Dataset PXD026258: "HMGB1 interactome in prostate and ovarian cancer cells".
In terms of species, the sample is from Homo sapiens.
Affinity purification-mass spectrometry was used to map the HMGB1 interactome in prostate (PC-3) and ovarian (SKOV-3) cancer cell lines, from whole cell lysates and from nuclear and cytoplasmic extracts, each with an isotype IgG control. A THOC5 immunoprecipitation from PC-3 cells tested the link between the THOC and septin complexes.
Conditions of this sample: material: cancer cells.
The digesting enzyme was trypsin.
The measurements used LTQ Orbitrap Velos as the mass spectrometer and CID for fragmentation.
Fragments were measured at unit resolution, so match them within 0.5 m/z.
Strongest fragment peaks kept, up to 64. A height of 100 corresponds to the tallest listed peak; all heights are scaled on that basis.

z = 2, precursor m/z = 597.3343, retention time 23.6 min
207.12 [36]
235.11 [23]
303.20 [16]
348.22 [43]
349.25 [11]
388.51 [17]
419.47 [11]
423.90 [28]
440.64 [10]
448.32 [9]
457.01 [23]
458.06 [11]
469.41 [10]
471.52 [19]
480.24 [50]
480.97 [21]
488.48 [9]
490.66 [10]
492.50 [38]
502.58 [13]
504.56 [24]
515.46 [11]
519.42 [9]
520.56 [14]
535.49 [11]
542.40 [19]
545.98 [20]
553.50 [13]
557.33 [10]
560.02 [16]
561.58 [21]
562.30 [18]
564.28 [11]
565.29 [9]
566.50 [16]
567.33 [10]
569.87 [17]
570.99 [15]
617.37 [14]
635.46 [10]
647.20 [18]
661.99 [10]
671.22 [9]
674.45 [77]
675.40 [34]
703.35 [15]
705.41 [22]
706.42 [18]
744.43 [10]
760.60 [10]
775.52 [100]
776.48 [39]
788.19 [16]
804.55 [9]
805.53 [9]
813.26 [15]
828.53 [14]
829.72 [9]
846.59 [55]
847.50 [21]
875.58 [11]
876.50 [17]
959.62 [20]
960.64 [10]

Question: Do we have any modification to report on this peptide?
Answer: Nope.

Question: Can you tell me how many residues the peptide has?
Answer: 11 residues in total.

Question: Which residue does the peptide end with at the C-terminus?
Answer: That is lysine (K).

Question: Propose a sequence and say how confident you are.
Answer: {"SFLATGSNLRK": "confident, 99%"}

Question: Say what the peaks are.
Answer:
| m/z | ion |
|---|---|
| 207.12 | a(2) |
| 235.11 | b(2) |
| 303.20 | y(2) |
| 348.22 | b(3) |
| 388.51 | y(7)++ |
| 423.90 | y(8)++ |
| 480.24 | y(9)++ |
| 617.37 | y(5) |
| 674.45 | y(6) |
| 675.40 | y(6) iso1 |
| 775.52 | y(7) |
| 776.48 | y(7) iso1 |
| 828.53 | y(8)-H2O |
| 846.59 | y(8) |
| 847.50 | y(8) iso1 |
| 959.62 | y(9) |
| 960.64 | y(9) iso1 |

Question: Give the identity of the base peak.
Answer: m/z 775.52 is labelled y(7), which refers to the last 7 residues (TGSNLRK), charge 1+.

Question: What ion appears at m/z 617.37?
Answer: Assignment for m/z 617.37: y(5), i.e. the last 5 residues (SNLRK), charge 1+.

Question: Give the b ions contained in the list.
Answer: b2 and b3.